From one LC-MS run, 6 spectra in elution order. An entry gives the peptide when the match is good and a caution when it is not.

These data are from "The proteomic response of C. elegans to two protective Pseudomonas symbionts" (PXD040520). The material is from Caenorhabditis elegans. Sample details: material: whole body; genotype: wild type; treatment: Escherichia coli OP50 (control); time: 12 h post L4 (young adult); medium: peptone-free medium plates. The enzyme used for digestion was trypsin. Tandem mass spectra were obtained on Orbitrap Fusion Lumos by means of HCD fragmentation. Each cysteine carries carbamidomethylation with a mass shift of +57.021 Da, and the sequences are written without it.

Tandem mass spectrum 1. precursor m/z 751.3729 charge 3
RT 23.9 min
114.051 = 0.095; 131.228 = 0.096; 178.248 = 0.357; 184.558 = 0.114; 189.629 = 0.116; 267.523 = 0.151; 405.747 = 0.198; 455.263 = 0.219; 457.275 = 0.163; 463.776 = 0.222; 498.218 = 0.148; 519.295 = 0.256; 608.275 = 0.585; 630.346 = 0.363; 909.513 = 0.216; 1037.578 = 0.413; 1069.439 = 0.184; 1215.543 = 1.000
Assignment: KEAKPAAAAAQPEDDEPKEEK
Probability correct: 0.60
Could also be: none
Measured neutral mass: 2251.097 Da
Assigned peaks:
114.051 = 0.095 ?; 131.228 = 0.096 ?; 178.248 = 0.357 ?; 184.558 = 0.114 ?; 189.629 = 0.116 ?; 267.523 = 0.151 ?; 405.747 = 0.198 ?; 455.263 = 0.219 b10²⁺; 457.275 = 0.163 b4; 463.776 = 0.222 ?; 498.218 = 0.148 ?; 519.295 = 0.256 b11²⁺; 608.275 = 0.585 y10²⁺; 630.346 = 0.363 y5; 909.513 = 0.216 b10; 1037.578 = 0.413 b11; 1069.439 = 0.184 ?; 1215.543 = 1.000 y10

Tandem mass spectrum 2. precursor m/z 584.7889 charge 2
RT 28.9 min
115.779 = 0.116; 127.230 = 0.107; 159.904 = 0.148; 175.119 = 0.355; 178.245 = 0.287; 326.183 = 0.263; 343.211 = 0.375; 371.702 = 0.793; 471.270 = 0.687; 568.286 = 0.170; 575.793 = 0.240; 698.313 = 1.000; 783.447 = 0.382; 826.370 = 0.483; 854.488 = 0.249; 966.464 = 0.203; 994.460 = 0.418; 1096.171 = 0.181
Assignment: (pyro)-QTVDRDQPAR
Probability correct: 0.90
Could also be: none
Elemental formula: C47H77N17O18 | Measured neutral mass: 1167.563 Da
Assigned peaks:
115.779 = 0.116 ?; 127.230 = 0.107 ?; 159.904 = 0.148 ?; 175.119 = 0.355 y1; 178.245 = 0.287 ?; 326.183 = 0.263 y3-NH3; 343.211 = 0.375 y3; 371.702 = 0.793 y6²⁺; 471.270 = 0.687 y4; 568.286 = 0.170 y5-H2O; 575.793 = 0.240 ?; 698.313 = 1.000 b6; 783.447 = 0.382 ?; 826.370 = 0.483 b7; 854.488 = 0.249 ?; 966.464 = 0.203 a9; 994.460 = 0.418 b9; 1096.171 = 0.181 ?

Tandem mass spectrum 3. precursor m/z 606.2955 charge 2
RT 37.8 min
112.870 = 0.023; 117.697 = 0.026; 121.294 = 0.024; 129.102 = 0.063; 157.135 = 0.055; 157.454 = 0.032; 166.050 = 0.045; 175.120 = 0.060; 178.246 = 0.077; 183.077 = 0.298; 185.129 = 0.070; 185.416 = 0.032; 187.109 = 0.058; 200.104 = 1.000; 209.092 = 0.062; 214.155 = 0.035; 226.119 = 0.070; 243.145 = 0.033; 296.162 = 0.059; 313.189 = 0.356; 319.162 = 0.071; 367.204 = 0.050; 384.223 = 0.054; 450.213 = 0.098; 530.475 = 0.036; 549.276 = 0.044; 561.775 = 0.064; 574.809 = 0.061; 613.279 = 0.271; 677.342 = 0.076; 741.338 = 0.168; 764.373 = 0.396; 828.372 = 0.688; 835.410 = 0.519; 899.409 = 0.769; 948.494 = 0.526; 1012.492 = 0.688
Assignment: AQLASQYM(ox)QR
Probability correct: 0.99
Could also be: none
Elemental formula: C50H82N16O17S | Measured neutral mass: 1210.576 Da
Assigned peaks:
112.870 = 0.023 ?; 117.697 = 0.026 ?; 121.294 = 0.024 ?; 129.102 = 0.063 ?; 157.135 = 0.055 LA-CO internal; 157.454 = 0.032 ?; 166.050 = 0.045 ?; 175.120 = 0.060 y1; 178.246 = 0.077 ?; 183.077 = 0.298 b2-NH3; 185.129 = 0.070 LA internal; 185.416 = 0.032 ?; 187.109 = 0.058 ?; 200.104 = 1.000 b2; 209.092 = 0.062 ?; 214.155 = 0.035 ?; 226.119 = 0.070 ?; 243.145 = 0.033 ?; 296.162 = 0.059 b3-NH3; 313.189 = 0.356 b3; 319.162 = 0.071 ?; 367.204 = 0.050 ?; 384.223 = 0.054 b4; 450.213 = 0.098 y3; 530.475 = 0.036 ?; 549.276 = 0.044 y4-CH4SO; 561.775 = 0.064 y9-H2O²⁺; 574.809 = 0.061 ?; 613.279 = 0.271 y4; 677.342 = 0.076 y5-CH4SO; 741.338 = 0.168 y5; 764.373 = 0.396 y6-CH4SO; 828.372 = 0.688 y6; 835.410 = 0.519 y7-CH4SO; 899.409 = 0.769 y7; 948.494 = 0.526 y8-CH4SO; 1012.492 = 0.688 y8

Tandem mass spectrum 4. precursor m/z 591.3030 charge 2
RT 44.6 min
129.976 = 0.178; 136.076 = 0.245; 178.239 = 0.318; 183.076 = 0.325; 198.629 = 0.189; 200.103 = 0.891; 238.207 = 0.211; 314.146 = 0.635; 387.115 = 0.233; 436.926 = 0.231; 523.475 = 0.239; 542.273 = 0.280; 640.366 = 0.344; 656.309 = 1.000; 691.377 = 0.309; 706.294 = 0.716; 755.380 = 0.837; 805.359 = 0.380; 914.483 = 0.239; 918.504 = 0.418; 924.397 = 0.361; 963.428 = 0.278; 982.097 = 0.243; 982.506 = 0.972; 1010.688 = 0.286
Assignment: AQNLVYM(ox)AQK
Probability correct: 0.90
Could also be: none
Elemental formula: C51H84N14O16S | Measured neutral mass: 1180.591 Da
Assigned peaks:
129.976 = 0.178 ?; 136.076 = 0.245 imm Y; 178.239 = 0.318 ?; 183.076 = 0.325 b2-NH3; 198.629 = 0.189 ?; 200.103 = 0.891 b2; 238.207 = 0.211 ?; 314.146 = 0.635 b3; 387.115 = 0.233 ?; 436.926 = 0.231 ?; 523.475 = 0.239 ?; 542.273 = 0.280 ?; 640.366 = 0.344 ?; 656.309 = 1.000 y5; 691.377 = 0.309 y6-CH4SO; 706.294 = 0.716 ?; 755.380 = 0.837 y6; 805.359 = 0.380 ?; 914.483 = 0.239 ?; 918.504 = 0.418 y8-CH4SO; 924.397 = 0.361 ?; 963.428 = 0.278 ?; 982.097 = 0.243 ?; 982.506 = 0.972 y8; 1010.688 = 0.286 ?

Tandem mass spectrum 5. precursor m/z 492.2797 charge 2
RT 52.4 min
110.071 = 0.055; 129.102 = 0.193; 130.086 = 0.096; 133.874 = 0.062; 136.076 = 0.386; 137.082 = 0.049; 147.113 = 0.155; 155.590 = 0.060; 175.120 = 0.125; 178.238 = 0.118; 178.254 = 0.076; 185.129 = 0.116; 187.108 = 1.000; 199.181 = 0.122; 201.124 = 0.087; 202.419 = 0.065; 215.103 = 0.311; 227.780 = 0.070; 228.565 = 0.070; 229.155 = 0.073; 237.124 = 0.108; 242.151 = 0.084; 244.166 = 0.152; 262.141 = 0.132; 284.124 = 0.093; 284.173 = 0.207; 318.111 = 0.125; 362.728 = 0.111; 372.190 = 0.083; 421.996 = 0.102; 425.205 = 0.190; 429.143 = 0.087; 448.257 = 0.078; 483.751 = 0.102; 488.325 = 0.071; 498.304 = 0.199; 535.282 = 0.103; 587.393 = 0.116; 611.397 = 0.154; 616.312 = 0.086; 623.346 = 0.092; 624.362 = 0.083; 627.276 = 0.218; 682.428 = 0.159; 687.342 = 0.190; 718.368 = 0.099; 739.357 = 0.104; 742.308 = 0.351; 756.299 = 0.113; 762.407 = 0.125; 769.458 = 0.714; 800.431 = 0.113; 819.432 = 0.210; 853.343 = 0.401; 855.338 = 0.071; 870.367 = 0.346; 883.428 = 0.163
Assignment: DVSAITLHK
Probability correct: 0.99
Could also be: none
Elemental formula: C43H74N12O14 | Measured neutral mass: 982.545 Da
Assigned peaks:
110.071 = 0.055 imm H; 129.102 = 0.193 y1-H2O; 130.086 = 0.096 y1-NH3; 133.874 = 0.062 ?; 136.076 = 0.386 ?; 137.082 = 0.049 ?; 147.113 = 0.155 y1; 155.590 = 0.060 ?; 175.120 = 0.125 ?; 178.238 = 0.118 ?; 178.254 = 0.076 ?; 185.129 = 0.116 ?; 187.108 = 1.000 a2; 199.181 = 0.122 ?; 201.124 = 0.087 ?; 202.419 = 0.065 ?; 215.103 = 0.311 b2; 227.780 = 0.070 ?; 228.565 = 0.070 ?; 229.155 = 0.073 ?; 237.124 = 0.108 ?; 242.151 = 0.084 ?; 244.166 = 0.152 ?; 262.141 = 0.132 ?; 284.124 = 0.093 b3-H2O; 284.173 = 0.207 y2; 318.111 = 0.125 ?; 362.728 = 0.111 ?; 372.190 = 0.083 ?; 421.996 = 0.102 ?; 425.205 = 0.190 ?; 429.143 = 0.087 ?; 448.257 = 0.078 ?; 483.751 = 0.102 ?; 488.325 = 0.071 ?; 498.304 = 0.199 y4; 535.282 = 0.103 ?; 587.393 = 0.116 ?; 611.397 = 0.154 ?; 616.312 = 0.086 ?; 623.346 = 0.092 ?; 624.362 = 0.083 ?; 627.276 = 0.218 ?; 682.428 = 0.159 y6; 687.342 = 0.190 ?; 718.368 = 0.099 ?; 739.357 = 0.104 ?; 742.308 = 0.351 ?; 756.299 = 0.113 ?; 762.407 = 0.125 ?; 769.458 = 0.714 y7; 800.431 = 0.113 ?; 819.432 = 0.210 b8-H2O; 853.343 = 0.401 ?; 855.338 = 0.071 ?; 870.367 = 0.346 ?; 883.428 = 0.163 ?

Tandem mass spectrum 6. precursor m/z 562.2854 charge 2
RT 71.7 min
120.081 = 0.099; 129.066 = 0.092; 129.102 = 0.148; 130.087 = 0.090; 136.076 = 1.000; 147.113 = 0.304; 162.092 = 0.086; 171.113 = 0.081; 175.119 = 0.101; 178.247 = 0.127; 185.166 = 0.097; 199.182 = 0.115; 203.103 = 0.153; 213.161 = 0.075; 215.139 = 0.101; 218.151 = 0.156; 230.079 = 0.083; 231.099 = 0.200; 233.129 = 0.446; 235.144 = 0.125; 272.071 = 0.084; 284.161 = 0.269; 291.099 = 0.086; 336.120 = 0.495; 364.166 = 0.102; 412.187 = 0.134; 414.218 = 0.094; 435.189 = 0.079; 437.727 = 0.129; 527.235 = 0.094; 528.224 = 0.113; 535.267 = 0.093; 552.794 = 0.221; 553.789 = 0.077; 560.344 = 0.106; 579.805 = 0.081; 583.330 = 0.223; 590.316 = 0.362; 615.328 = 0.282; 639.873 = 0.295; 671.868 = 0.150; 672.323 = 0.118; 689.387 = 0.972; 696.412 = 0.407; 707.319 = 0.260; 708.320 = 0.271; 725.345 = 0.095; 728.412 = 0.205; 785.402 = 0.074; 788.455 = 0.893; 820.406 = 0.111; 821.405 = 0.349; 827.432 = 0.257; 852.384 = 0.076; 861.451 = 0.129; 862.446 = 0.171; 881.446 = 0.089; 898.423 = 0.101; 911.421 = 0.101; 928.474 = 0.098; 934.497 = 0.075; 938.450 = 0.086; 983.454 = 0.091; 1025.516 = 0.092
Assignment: DGYVVNDTIK
Probability correct: 0.90
Could also be: none
Elemental formula: C49H78N12O18 | Measured neutral mass: 1122.556 Da
Assigned peaks:
120.081 = 0.099 ?; 129.066 = 0.092 ?; 129.102 = 0.148 y1-H2O; 130.087 = 0.090 y1-NH3; 136.076 = 1.000 imm Y; 147.113 = 0.304 y1; 162.092 = 0.086 ?; 171.113 = 0.081 ?; 175.119 = 0.101 ?; 178.247 = 0.127 ?; 185.166 = 0.097 ?; 199.182 = 0.115 ?; 203.103 = 0.153 ?; 213.161 = 0.075 ?; 215.139 = 0.101 ?; 218.151 = 0.156 ?; 230.079 = 0.083 ?; 231.099 = 0.200 ?; 233.129 = 0.446 ?; 235.144 = 0.125 ?; 272.071 = 0.084 ?; 284.161 = 0.269 ?; 291.099 = 0.086 ?; 336.120 = 0.495 b3; 364.166 = 0.102 ?; 412.187 = 0.134 ?; 414.218 = 0.094 ?; 435.189 = 0.079 b4; 437.727 = 0.129 ?; 527.235 = 0.094 ?; 528.224 = 0.113 ?; 535.267 = 0.093 ?; 552.794 = 0.221 ?; 553.789 = 0.077 ?; 560.344 = 0.106 ?; 579.805 = 0.081 ?; 583.330 = 0.223 ?; 590.316 = 0.362 y5; 615.328 = 0.282 ?; 639.873 = 0.295 ?; 671.868 = 0.150 ?; 672.323 = 0.118 ?; 689.387 = 0.972 y6; 696.412 = 0.407 ?; 707.319 = 0.260 ?; 708.320 = 0.271 ?; 725.345 = 0.095 ?; 728.412 = 0.205 ?; 785.402 = 0.074 ?; 788.455 = 0.893 y7; 820.406 = 0.111 ?; 821.405 = 0.349 ?; 827.432 = 0.257 ?; 852.384 = 0.076 ?; 861.451 = 0.129 ?; 862.446 = 0.171 ?; 881.446 = 0.089 ?; 898.423 = 0.101 ?; 911.421 = 0.101 ?; 928.474 = 0.098 ?; 934.497 = 0.075 y8-NH3; 938.450 = 0.086 ?; 983.454 = 0.091 ?; 1025.516 = 0.092 ?